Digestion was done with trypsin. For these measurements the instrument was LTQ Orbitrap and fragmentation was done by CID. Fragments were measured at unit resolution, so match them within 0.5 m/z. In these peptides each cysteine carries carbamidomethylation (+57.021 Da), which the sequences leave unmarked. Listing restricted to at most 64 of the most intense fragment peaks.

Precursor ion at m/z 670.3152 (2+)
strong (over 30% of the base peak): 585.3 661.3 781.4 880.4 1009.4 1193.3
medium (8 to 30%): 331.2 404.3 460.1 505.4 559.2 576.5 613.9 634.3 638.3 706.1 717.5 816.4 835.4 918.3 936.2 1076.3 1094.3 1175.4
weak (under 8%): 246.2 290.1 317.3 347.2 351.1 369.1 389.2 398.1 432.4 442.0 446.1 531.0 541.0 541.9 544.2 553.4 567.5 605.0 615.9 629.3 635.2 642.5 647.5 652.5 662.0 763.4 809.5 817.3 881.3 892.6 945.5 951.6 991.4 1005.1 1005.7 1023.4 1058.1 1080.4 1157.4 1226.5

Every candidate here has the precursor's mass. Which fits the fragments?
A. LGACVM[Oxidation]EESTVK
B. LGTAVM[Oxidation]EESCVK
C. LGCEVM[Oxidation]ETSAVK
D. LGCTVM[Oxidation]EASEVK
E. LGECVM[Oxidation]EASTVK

C, that is, LGCEVM[Oxidation]ETSAVK. Count of matched b and y ions: 7 for A, 7 for B, 20 for C, 13 for D and 16 for E.

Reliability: 0.99
Assignments: 246.2 -> y2 | 317.3 -> y3 | 331.2 -> b3 | 404.3 -> y4 | 460.1 -> b4 | 505.4 -> y5 or y9 2+ | 559.2 -> b5 | 576.5 -> y10-H2O 2+ | 585.3 -> y10 2+ | 613.9 -> y11 2+ | 634.3 -> y6 | 635.2 -> y6 M+1 | 661.3 -> prec-H2O 2+ | 706.1 -> b6 | 763.4 -> y7-H2O | 781.4 -> y7 | 835.4 -> b7 | 880.4 -> y8 | 881.3 -> y8 M+1 | 918.3 -> b8-H2O | 936.2 -> b8 | 991.4 -> y9-H2O | 1009.4 -> y9 | 1023.4 -> b9 | 1076.3 -> b10-H2O | 1094.3 -> b10 | 1175.4 -> b11-H2O | 1193.3 -> b11 | 1226.5 -> y11